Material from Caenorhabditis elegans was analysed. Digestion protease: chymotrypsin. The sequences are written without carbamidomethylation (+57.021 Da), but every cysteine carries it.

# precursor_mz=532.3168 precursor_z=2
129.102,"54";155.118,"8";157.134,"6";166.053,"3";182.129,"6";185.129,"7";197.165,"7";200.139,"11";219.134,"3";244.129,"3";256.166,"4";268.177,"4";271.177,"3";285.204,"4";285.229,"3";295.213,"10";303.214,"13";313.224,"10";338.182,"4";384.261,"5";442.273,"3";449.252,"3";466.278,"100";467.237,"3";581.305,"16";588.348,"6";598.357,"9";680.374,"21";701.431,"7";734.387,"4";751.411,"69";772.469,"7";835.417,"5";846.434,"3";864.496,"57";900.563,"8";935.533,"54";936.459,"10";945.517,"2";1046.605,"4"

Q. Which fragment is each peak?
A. internal AI-CO (157.134), b2-H2O (182.129), internal AI (185.129), b2 (200.139), internal DK (244.129), internal AIA (256.166), internal KR (285.204), a3 (285.229), b3-H2O (295.213), b3 (313.224), y2 (338.182), b4 (384.261), y3-NH3 (449.252), y3 (466.278), y4 (581.305), b6 (598.357), y5 (680.374), y6-NH3 (734.387), y6 (751.411), y7 (864.496), y8 (935.533)

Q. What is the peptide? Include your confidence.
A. KAIAVDKRY - almost certain, 99%

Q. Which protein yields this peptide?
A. ADP/ATP translocase (Q17407), residues 47 to 55 (not unique: other genes encoding it, 1).

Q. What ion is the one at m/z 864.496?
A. m/z 864.496 corresponds to y7, i.e. the last 7 residues (IAVDKRY), charge 1+.

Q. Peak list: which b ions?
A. b2, b3, b4 and b6.